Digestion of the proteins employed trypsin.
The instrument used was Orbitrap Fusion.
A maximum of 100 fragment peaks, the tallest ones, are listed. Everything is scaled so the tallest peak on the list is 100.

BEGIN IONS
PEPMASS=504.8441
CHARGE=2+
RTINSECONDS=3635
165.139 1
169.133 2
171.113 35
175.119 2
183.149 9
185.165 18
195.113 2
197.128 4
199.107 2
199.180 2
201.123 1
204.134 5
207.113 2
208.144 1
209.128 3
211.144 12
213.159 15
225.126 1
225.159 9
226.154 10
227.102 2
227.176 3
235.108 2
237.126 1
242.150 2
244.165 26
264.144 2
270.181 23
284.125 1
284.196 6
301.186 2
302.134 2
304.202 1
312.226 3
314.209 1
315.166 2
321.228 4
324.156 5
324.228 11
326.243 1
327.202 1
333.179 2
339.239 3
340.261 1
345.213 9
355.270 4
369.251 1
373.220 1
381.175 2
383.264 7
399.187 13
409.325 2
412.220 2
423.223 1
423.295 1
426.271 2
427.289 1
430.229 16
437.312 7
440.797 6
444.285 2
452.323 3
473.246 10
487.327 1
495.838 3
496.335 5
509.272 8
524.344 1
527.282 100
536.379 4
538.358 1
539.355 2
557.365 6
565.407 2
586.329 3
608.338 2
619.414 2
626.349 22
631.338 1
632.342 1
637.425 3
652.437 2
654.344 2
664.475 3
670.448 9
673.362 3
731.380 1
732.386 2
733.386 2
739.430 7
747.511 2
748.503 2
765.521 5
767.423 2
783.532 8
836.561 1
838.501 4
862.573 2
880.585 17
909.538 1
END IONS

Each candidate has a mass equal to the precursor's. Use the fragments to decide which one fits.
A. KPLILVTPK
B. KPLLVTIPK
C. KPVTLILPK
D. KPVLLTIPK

Which one? A, KPLILVTPK. b and y ions matched in the spectrum: 16 for A, 13 for B, 12 for C and 9 for D.

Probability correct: 99%
Fragment assignments: b2-H2O (208.14), b2-NH3 (209.13), b2 (226.15), y2 (244.17), y5-H2O^2 (270.18), internal LVT (314.21), b3-H2O (321.23), b6-NH3^2 (324.23), internal ILV (326.24), y3-H2O (327.20), b3 (339.24), internal LIL (340.26), y3 (345.21), b7^2 (383.26), y4-H2O (426.27), internal ILVT (427.29), internal PLIL (437.31), y8^2 (440.80), y4 (444.29), b4 (452.32), p-H2O^2 (495.84), p-NH3^2 (496.34), internal PLILV (536.38), y5-H2O (539.36), y5 (557.37), b5 (565.41), internal PLILVT (637.43), y6-H2O (652.44), b6 (664.48), y6 (670.45), b7-H2O (747.51), b7 (765.52), y7 (783.53), b8 (862.57), y8 (880.59)
Further peaks fit a co-eluting peptide: VAVIVPPEGK, charge 2, m/z 504.81; its peaks: b2 (171.11), y2 (204.13), y4 (430.23), y5 (527.28), y6 (626.35), y7 (739.43), y8 (838.50), y9 (909.54)